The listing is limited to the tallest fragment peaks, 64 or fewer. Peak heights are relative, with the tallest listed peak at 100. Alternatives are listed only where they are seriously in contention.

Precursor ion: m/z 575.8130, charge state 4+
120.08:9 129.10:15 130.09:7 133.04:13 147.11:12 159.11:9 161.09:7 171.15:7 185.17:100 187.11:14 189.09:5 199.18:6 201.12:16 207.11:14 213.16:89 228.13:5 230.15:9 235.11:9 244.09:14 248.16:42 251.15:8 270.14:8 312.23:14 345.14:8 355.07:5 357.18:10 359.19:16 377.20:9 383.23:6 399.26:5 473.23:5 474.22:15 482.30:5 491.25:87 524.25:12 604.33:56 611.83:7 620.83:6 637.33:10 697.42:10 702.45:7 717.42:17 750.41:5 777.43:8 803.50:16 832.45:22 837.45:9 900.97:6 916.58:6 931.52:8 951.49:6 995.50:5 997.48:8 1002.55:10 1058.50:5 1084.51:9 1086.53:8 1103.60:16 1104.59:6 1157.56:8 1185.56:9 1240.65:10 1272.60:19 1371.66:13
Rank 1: LVVSTSC(cam)SLLHTAVDLINETK
Confidence: confident, 99%
PTMs: carbamidomethylation on C7 | Explained intensity: 76% | Bonds covered: 16 of 20 | Neutral mass: 2299.223 Da
Annotation: y_1 147.11, y_2 248.16, y_3 377.20, y_4 491.25, y_5 604.33, y_6 717.42, y_7 832.45, y_8 931.52, y_9 1002.55, y_10 1103.60, y_11 1240.65, y_11^2+ 620.83, y_14^2+ 777.43, y_16^2+ 900.97, y_17^2+ 951.49, b_2 213.16, b_3 312.23, b_4 399.26, y_1-18 129.10, y_1-17 130.09, y_2-18 230.15, y_3-18 359.19, y_4-18 473.23, y_4-17 474.22, y_11-18^2+ 611.83, b_5-18 482.30, a_2 185.17, internal-VS-28 159.11, internal-ST-28 161.09, internal-VS 187.11, internal-ST 189.09, internal-SL 201.12, internal-IN 228.13, internal-NE 244.09, internal-LH 251.15, internal-NET 345.14, internal-INE 357.18, C(cam) immonium 133.04

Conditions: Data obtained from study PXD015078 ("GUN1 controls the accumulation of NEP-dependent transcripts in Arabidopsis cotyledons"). Derived from Arabidopsis thaliana. Sample details: strain: Col-0; genotype: wild type; material: seedlings (cotyledons); treatment: none (no lincomycin); time: 6 days after sowing; extract: soluble protein fraction. Digestion was done with trypsin. The measurements were made on Q Exactive.